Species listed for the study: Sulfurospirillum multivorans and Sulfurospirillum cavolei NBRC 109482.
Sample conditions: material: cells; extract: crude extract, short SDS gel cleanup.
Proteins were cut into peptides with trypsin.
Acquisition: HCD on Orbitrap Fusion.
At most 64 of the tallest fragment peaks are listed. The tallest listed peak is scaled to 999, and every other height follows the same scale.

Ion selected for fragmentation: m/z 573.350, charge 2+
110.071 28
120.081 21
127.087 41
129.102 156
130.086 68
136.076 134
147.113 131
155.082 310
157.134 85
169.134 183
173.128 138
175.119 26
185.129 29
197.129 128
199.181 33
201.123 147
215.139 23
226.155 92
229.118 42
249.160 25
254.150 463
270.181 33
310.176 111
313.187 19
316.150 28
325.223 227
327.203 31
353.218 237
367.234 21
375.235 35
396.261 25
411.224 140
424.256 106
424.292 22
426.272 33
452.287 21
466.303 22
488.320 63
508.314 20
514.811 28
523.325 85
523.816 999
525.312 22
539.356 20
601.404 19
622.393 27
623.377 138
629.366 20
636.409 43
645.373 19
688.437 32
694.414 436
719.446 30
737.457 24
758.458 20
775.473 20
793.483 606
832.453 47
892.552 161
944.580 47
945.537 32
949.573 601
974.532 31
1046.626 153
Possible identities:
  VPGVVAVLTYK | 0.99
Molecular formula: C55H92N12O14; Theoretical neutral mass: 1144.6856 Da; Matched intensity: 83%; Source protein: Aldehyde oxidoreductase (SMUL_2101, A0AA86AMD8); Protein positions: 233-243; Species: Sulfurospirillum multivorans; Observed mass: 1144.685 Da; Order not shown by the fragments: none
Labelled peaks:
* 127.087 = internal PG-CO
* 129.102 = y1-H2O
* 130.086 = y1-NH3
* 136.076 = Y immonium
* 147.113 = y1
* 155.082 = internal PG
* 169.134 = a2
* 197.129 = b2
* 215.139 = internal LT
* 226.155 = a3
* 254.150 = b3
* 270.181 = internal VVA
* 310.176 = y2
* 325.223 = a4
* 327.203 = internal GVVA
* 353.218 = b4
* 411.224 = y3
* 424.256 = internal PGVVA
* 424.292 = a5
* 452.287 = b5
* 514.811 = y10-H2O^2
* 523.325 = b6
* 523.816 = y10^2
* 622.393 = b7
* 623.377 = y5
* 694.414 = y6
* 775.473 = y7-H2O
* 793.483 = y7
* 892.552 = y8
* 949.573 = y9
* 1046.626 = y10